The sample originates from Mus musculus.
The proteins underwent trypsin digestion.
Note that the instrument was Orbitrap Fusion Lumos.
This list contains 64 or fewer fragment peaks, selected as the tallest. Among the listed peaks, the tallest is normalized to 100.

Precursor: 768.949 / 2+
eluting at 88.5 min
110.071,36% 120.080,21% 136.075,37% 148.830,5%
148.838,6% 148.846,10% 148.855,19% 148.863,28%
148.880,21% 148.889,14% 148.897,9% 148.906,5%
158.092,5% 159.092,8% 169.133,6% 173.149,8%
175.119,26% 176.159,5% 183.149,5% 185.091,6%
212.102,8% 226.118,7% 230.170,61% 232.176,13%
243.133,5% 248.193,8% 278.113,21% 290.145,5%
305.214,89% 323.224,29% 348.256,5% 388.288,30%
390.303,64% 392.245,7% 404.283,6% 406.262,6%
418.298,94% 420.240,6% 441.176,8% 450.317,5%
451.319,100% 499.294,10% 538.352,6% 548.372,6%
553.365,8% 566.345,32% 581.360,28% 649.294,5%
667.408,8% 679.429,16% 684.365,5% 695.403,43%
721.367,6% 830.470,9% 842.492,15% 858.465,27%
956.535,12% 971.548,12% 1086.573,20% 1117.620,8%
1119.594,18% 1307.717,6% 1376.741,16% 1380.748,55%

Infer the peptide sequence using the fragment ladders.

A precursor at m/z 768.949 with charge 2+ means a neutral mass of 1535.883 Da.

y ladder from the C-terminus, baseline water + proton = 19.018:
y1 451.319: +432.301 = K(+304.21)
y2 566.345: +115.026 = D
y3 679.429: +113.084 = L/I
y4 842.492: +163.063 = Y
y5 956.535: +114.043 = N
y6 1119.594: +163.059 = Y
What is left from the last y ion to MH+: 417.30 = L/I with the terminal +304.21

The b series goes from the N-terminus, and its starting value is a proton (1.007):
b1 418.298: +417.291 = L/I with the terminal +304.21
b2 581.360: +163.062 = Y
b3 695.403: +114.043 = N
b4 858.465: +163.062 = Y
b5 971.548: +113.083 = L/I
b6 1086.573: +115.025 = D
Gap between the last b ion and the whole peptide (MH+, less water): 432.31 = K(+304.21)

The match is [+304.2071]-IYNYLDK[+304.2071] (calculated mass 1535.884 Da). Note that the steps do not separate L from I.

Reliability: firm, 99%
Peaks accounted for: imm. Y at 136.08 | internal YN at 278.11 | tag ion at 305.21 | a1 at 390.30 | b1 at 418.30 | internal YNY at 441.18 | y1 at 451.32 | a2 at 553.37 | y2 at 566.35 | b2 at 581.36 | a3 at 667.41 | y3 at 679.43 | b3 at 695.40 | a4 at 830.47 | y4 at 842.49 | b4 at 858.47 | y5 at 956.54 | b5 at 971.55 | b6 at 1086.57 | y6 at 1119.59